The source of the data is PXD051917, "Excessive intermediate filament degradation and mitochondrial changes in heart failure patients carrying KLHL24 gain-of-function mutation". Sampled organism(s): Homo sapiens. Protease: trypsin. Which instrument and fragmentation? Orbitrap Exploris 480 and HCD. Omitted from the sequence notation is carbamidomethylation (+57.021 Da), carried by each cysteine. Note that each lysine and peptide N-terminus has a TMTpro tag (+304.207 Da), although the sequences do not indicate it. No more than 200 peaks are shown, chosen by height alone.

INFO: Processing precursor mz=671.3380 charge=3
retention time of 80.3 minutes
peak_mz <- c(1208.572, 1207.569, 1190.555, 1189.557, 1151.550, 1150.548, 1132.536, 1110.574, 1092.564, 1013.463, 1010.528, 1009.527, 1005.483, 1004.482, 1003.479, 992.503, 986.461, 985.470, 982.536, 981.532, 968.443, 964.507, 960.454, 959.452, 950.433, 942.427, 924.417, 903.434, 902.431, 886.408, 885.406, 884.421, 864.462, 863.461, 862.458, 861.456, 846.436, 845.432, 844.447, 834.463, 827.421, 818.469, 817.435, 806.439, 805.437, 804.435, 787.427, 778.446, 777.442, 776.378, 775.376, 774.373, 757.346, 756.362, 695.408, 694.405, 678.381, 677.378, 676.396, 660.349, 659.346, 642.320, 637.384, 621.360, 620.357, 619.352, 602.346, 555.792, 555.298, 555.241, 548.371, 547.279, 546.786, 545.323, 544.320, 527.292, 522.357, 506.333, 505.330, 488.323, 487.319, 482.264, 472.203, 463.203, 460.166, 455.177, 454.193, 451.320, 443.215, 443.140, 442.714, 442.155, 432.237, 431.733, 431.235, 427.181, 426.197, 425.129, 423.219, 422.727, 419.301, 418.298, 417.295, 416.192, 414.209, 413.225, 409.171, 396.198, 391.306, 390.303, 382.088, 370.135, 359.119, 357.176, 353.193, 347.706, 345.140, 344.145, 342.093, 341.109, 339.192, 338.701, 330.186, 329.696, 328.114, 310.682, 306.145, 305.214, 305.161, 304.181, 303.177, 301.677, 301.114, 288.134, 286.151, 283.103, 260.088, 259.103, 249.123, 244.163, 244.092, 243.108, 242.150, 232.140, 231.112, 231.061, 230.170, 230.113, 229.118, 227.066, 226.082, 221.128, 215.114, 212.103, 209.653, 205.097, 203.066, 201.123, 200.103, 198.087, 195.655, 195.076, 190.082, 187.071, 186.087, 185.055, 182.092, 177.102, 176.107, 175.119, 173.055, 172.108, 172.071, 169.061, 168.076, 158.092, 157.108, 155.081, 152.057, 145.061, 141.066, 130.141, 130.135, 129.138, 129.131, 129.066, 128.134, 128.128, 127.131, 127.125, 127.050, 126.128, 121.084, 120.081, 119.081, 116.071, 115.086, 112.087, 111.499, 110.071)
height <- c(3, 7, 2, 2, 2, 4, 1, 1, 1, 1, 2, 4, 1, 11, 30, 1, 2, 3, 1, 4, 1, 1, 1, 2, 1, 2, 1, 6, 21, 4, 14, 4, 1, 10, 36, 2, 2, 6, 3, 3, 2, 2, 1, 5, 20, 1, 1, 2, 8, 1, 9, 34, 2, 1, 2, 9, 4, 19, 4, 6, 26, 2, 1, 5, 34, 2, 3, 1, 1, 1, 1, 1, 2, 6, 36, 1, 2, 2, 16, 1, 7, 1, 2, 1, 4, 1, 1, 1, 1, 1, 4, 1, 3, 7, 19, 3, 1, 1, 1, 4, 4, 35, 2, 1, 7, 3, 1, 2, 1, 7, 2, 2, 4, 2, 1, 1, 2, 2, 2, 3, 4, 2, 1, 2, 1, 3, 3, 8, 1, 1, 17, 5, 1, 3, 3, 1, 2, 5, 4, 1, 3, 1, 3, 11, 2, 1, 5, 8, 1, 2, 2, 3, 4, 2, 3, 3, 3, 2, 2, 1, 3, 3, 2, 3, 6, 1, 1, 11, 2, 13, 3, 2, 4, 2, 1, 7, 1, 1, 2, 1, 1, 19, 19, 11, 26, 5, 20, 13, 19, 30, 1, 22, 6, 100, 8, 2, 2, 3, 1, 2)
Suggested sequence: LSDGQGFTQDDIQAGR
Estimated confidence: confident, 99%
Modifications: only the fixed ones; Precursor error: -0.5 ppm; Bonds covered: 15 of 15; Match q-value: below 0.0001; Measured neutral mass: 2010.992 Da; Stretches of unproven order: none
Fragment matches:
175.119 y1 +R
232.140 y2 +G
303.177 y3 +A
431.235 y4 +Q
544.320 y5 +I
659.346 y6 +D
774.373 y7 +D
902.431 y8 +Q
1003.479 y9 +T
1150.548 y10 +F
1207.569 y11 +G
418.298 b1 +L
505.330 b2 +S
620.357 b3 +D
677.378 b4 +G
805.437 b5 +Q
862.458 b6 +G
1009.527 b7 +F
1110.574 b8 +T
157.108 y1-H2O
158.092 y1-NH3
215.114 y2-NH3
286.151 y3-NH3
413.225 y4-H2O
414.209 y4-NH3
527.292 y5-NH3
642.320 y6-NH3
756.362 y7-H2O
757.346 y7-NH3
884.421 y8-H2O
885.406 y8-NH3
442.714 y8-H2O^2
985.470 y9-H2O
986.461 y9-NH3
1132.536 y10-H2O
1189.557 y11-H2O
487.319 b2-H2O
602.346 b3-H2O
787.427 b5-H2O
844.447 b6-H2O
845.432 b6-NH3
992.503 b7-NH3
1092.564 b8-H2O
390.303 a1
777.442 a5
834.463 a6
981.532 a7
129.066 internal AG
145.061 internal DG-CO
172.108 internal QA-CO
173.055 internal DG
177.102 internal GF-CO
185.055 internal SD-H2O
186.087 internal GQ
200.103 internal QA
201.123 internal DI-CO
203.066 internal SD
205.097 internal GF
212.103 internal TQ-H2O
221.128 internal FT-CO
229.118 internal DI
230.113 internal TQ
231.061 internal DD
231.112 internal FT-H2O
242.150 internal IQ
243.108 internal GQG
244.092 internal QD
249.123 internal FT
260.088 internal SDG
288.134 internal GFT-H2O
301.114 internal DGQ
306.145 internal GFT
344.145 internal DDI
345.140 internal TQD
357.176 internal DIQ
359.119 internal QDD
460.166 internal TQDD
472.203 internal QDDI
112.087 immonium R-NH3
120.081 immonium F
305.214 cleaved tag
126.128 tag reporter
127.125 tag reporter
127.131 tag reporter
128.128 tag reporter
128.134 tag reporter
129.131 tag reporter
129.138 tag reporter
130.135 tag reporter
130.141 tag reporter
121.084 immonium F 13C
304.181 y3 13C
391.306 a1 13C
419.301 b1 13C
432.237 y4 13C
443.215 y8-H2O^2 13C
488.323 b2-H2O 13C
506.333 b2 13C
545.323 y5 13C
621.360 b3 13C
660.349 y6 13C
678.381 b4 13C
775.376 y7 13C
776.378 y7 13C2
778.446 a5 13C
806.439 b5 13C
846.436 b6-NH3 13C
863.461 b6 13C
864.462 b6 13C2
886.408 y8-NH3 13C
903.434 y8 13C
982.536 a7 13C
1004.482 y9 13C
1005.483 y9 13C2
1010.528 b7 13C
1151.550 y10 13C
1190.555 y11-H2O 13C
1208.572 y11 13C